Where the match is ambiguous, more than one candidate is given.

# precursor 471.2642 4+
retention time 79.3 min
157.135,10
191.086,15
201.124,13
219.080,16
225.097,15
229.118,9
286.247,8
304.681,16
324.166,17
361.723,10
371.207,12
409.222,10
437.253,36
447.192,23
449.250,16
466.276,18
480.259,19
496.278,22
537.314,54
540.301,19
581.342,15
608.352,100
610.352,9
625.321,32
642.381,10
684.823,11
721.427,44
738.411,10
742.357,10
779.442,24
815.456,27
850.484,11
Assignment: HSVLPTALFHPTPIHSK
Assignment confidence: fairly high, 90%
Alternatives: none
Calculated monoisotopic mass: 1881.0261 Da
Share of listed intensity explained: 23%
Cleavages seen: 6 of 16
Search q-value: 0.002
Observed mass: 1881.028 Da
Order taken from the database: H1-S2, P5-H10, P11-T12, P13-I14, H15-K17
Annotated peaks: 437.25 b4, 779.44 y7, 466.28 y4-H2O, 324.17 b3, 449.25 int. TPIH, 225.10 b2, 581.34 y5, 371.21 y3
Likely interfering peptide: M(+15.99)ALDIEIAAYRK (3+), giving 219.08 b2, 447.19 b4, 537.31 y4, 608.35 y5, 850.48 y7

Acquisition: The sample was taken from Mus musculus. The protease used was trypsin. MS/MS on Orbitrap Exploris 480, fragmentation by HCD.